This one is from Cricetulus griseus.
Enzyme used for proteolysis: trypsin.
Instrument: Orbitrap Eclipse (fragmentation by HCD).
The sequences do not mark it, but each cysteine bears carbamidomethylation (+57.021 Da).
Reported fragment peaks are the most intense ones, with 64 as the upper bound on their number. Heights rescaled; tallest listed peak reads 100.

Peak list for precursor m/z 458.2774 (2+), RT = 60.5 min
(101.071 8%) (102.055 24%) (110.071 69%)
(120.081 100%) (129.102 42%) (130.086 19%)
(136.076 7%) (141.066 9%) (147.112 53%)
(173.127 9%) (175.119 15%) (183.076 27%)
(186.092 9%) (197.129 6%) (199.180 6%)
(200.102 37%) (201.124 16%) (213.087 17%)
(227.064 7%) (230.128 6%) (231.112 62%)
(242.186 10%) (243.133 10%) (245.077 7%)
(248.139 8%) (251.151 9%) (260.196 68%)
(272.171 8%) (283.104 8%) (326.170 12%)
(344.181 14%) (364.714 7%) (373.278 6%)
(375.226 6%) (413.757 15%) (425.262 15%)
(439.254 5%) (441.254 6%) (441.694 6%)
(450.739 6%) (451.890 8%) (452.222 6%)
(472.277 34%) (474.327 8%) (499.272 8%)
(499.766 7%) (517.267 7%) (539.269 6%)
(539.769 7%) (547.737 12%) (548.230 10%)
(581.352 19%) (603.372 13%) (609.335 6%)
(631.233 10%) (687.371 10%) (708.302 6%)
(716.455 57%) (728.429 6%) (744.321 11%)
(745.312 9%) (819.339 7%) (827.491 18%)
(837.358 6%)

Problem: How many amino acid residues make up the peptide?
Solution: 8 residues in total.

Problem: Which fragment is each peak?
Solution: 147.112 y1 | 260.196 y2 | 373.278 y3 | 474.327 y4 | 603.372 y5 | 716.455 y6 | 200.102 b2 | 129.102 y1-H2O | 130.086 y1-NH3 | 242.186 y2-H2O | 827.491 y7-NH3 | 413.757 y7-H2O++ | 183.076 b2-NH3 | 326.170 int LET-H2O | 344.181 int LET | 101.071 imm. Q | 102.055 imm. E

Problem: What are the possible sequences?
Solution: AQLETILK, near certain, 99%

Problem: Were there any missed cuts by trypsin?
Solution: None.

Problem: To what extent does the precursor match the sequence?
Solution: The m/z calculates to 458.2791, so the error is -3.7 ppm.

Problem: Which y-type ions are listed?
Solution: y1, y2, y3, y4, y5 and y6.

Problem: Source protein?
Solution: Epidermal growth factor receptor substrate 15-like 1 (Eps15l1, A0A8C2QHV9), residues 533 to 540 (not unique: other genes encoding it, 2).